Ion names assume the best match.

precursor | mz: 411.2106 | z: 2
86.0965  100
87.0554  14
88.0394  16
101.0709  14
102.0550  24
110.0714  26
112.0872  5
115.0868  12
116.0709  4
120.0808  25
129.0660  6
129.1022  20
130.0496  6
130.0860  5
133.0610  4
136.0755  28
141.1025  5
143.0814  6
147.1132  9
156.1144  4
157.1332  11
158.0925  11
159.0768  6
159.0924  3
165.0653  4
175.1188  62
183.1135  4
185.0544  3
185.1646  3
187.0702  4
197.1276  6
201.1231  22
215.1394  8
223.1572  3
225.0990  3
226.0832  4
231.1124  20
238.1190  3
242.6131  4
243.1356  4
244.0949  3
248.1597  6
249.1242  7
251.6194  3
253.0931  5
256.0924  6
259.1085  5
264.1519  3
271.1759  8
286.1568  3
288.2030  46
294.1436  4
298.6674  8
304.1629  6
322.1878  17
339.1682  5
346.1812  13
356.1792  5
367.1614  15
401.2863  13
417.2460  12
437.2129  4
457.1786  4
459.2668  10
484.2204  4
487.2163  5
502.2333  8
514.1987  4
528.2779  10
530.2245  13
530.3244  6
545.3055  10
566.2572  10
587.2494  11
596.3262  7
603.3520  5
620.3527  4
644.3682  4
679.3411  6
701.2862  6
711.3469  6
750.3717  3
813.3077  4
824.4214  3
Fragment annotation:
175.12  y1 +R
322.19  y2 +F
437.21  y3 +D
566.26  y4 +E
679.34  y5 +I
750.37  y6 +A
143.08  b2 +AA
158.09  y1-NH3
115.09  a2
86.10  imm L/I
88.04  imm D
102.06  imm E
112.09  imm R-NH3
120.08  imm F
Hits:
#1 AAIEDFR, 99%
PTMs: none; Calculated mass: 820.4079 Da; Matched intensity: 35%; Protein match: ATP synthase subunit alpha (atpA, Q1LHK8); Protein positions: 502-508; Taxon: Cupriavidus metallidurans; Order taken from the database: none

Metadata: organism=Cupriavidus metallidurans CH34. Sample conditions: medium: Tris-buffered mineral salt medium with sodium gluconate. The enzyme used for digestion was trypsin. The instrument in this experiment was Orbitrap Exploris 480; ions were fragmented by HCD.